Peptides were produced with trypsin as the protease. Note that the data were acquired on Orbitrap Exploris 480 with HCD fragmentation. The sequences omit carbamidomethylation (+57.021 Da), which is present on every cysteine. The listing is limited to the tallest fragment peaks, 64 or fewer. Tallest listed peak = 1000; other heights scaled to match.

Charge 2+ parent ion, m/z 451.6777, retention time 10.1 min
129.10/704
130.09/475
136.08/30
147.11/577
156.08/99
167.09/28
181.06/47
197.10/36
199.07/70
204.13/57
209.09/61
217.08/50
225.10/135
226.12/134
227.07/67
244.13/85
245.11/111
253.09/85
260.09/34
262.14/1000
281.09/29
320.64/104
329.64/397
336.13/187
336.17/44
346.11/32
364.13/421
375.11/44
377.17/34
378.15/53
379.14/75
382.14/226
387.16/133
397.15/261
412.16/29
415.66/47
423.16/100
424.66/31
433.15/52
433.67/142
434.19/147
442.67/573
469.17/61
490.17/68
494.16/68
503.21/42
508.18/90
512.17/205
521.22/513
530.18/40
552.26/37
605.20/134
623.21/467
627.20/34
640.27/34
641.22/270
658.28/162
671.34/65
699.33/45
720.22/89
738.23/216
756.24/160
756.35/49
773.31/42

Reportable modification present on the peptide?
None to report.

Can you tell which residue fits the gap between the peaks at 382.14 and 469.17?
That is a gap of 87.03, so it matches serine (S) (residue mass 87.03).

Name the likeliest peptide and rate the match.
{"EDHSGDDK": "99%"}

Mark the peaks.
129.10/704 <y1-H2O>
130.09/475 <y1-NH3>
136.08/30 <?>
147.11/577 <y1>
156.08/99 <?>
167.09/28 <?>
181.06/47 <?>
197.10/36 <int(HS-CO)>
199.07/70 <?>
204.13/57 <?>
209.09/61 <?>
217.08/50 <a2>
225.10/135 <int(HS)>
226.12/134 <?>
227.07/67 <b2-H2O>
244.13/85 <y2-H2O>
245.11/111 <y2-NH3>
253.09/85 <int(DH)>
260.09/34 <int(SGD)>
262.14/1000 <y2>
281.09/29 <?>
320.64/104 <y6-H2O(2+)>
329.64/397 <y6(2+)>
336.13/187 <?>
336.17/44 <?>
346.11/32 <?>
364.13/421 <b3-H2O>
375.11/44 <int(SGDD)>
377.17/34 <y3>
378.15/53 <y7-H2O(2+)>
379.14/75 <?>
382.14/226 <b3>
387.16/133 <y7(2+)>
397.15/261 <int(DHSG)>
412.16/29 <?>
415.66/47 <?>
423.16/100 <?>
424.66/31 <?>
433.15/52 <?>
433.67/142 <?>
434.19/147 <y4>
442.67/573 <p-H2O(2+)>
469.17/61 <b4>
490.17/68 <?>
494.16/68 <?>
503.21/42 <y5-H2O>
508.18/90 <b5-H2O>
512.17/205 <?>
521.22/513 <y5>
530.18/40 <?>
552.26/37 <?>
605.20/134 <?>
623.21/467 <b6-H2O>
627.20/34 <?>
640.27/34 <y6-H2O>
641.22/270 <b6>
658.28/162 <y6>
671.34/65 <?>
699.33/45 <?>
720.22/89 <?>
738.23/216 <b7-H2O>
756.24/160 <b7>
756.35/49 <?>
773.31/42 <y7>